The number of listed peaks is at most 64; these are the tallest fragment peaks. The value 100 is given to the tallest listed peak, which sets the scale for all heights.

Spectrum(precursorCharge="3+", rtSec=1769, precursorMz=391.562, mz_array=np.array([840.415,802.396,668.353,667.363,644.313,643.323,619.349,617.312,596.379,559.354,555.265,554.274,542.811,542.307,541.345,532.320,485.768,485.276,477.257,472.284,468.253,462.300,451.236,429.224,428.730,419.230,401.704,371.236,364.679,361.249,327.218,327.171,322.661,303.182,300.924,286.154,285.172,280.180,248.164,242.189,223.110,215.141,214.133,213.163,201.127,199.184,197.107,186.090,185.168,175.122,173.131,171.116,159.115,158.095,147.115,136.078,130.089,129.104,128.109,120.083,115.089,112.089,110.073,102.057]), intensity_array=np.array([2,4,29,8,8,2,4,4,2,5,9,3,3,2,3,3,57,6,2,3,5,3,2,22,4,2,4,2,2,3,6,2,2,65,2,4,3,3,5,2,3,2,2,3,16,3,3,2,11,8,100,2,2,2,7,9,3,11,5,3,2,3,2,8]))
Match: KLENEPTLTK (90%)
Modified residues: none
Formula: C51H89N13O18
Theoretical neutral mass: 1171.6449 Da
Share of listed intensity explained: 13%
Precursor neutral mass: 1171.664 Da
Fragment assignments:
102.057 → Imm-E
129.104 → y1-H2O
130.089 → y1-NH3
147.115 → y1
242.189 → b2
248.164 → y2
280.180 → y5++
361.249 → y3
371.236 → b3
462.300 → y4
468.253 → b4-NH3
485.276 → b4
541.345 → y5-H2O
559.354 → y5

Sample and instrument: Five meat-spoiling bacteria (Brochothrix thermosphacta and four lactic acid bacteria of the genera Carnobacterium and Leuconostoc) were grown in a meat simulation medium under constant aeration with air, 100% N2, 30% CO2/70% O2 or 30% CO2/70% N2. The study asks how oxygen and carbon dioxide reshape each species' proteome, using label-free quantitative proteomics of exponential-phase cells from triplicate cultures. The proteins were cleaved with trypsin. The fragmentation method was HCD, and the measurements were made on Q Exactive HF-X.